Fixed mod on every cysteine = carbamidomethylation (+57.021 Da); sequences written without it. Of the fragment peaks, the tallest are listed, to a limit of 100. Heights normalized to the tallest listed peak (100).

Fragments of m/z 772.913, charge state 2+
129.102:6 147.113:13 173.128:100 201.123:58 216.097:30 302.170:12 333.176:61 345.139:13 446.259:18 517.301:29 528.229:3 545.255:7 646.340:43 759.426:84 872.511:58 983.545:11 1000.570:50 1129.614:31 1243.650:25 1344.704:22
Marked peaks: y_1 +K = 147.11, y_3 +GQ(+0.98) = 333.18, y_4 +I = 446.26, y_5 +A = 517.30, y_6 +E = 646.34, y_7 +I = 759.43, y_8 +I = 872.51, y_9 +Q = 1000.57, y_10 +E = 1129.61, y_11 +N = 1243.65, y_12 +T = 1344.70, b_2 +SL = 201.12, b_3 +T = 302.17, b_5 +NE = 545.26, y_1-H2O = 129.10, y_9-NH3 = 983.55, b_5-NH3 = 528.23, a_2 = 173.13, int(TN) = 216.10, int(TNE) = 345.14
Top candidate: SLTNEQIIEAIGQ(+0.98)K
Certainty: 98%
Calculated monoisotopic mass: 1543.8094 Da
Explained intensity: 100%
Bond coverage: 11 of 13
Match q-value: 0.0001
Observed mass: 1543.811 Da

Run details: The material is from Pseudomonas putida KT2440. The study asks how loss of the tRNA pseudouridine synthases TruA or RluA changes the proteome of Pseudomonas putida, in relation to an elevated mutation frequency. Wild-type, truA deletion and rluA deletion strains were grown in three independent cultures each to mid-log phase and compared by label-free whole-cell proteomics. Sample details: strain: PaW85 (KT2440 isogenic); material: whole cells; genotype: truA deletion; medium: M9 glucose + casamino acids; time: mid-log phase. Protease used: trypsin. Acquisition instrument: LTQ Orbitrap XL.